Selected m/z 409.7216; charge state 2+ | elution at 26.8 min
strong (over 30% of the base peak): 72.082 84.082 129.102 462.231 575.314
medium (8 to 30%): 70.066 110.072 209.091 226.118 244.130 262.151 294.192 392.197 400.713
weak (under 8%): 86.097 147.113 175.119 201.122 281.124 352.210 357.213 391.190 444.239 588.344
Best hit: DKLAESR [99%]
Modified residues: none
Formula: C33H59N11O13
Error: -0.9 ppm
Backbone bonds with an ion: 6 of 6
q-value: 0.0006
Residues whose order the peaks leave open: none
Matched peaks:
mz,ion
84.08,imm K-NH3
86.10,imm L/I
175.12,y1
226.12,b2-H2O
244.13,b2
262.15,y2
352.21,y6^2
357.21,b3
391.19,y3
400.71,parent-H2O^2
462.23,y4
575.31,y5

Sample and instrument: Origin (species): Pseudomonas putida KT2440. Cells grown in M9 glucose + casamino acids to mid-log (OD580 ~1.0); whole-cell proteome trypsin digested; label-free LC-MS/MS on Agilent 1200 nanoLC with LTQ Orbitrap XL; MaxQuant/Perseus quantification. Sample details: strain: PaW85 (KT2440 isogenic); material: whole cells; genotype: rluA deletion; medium: M9 glucose + casamino acids; time: mid-log phase. Protease: trypsin. The instrument in this experiment was LTQ Orbitrap XL.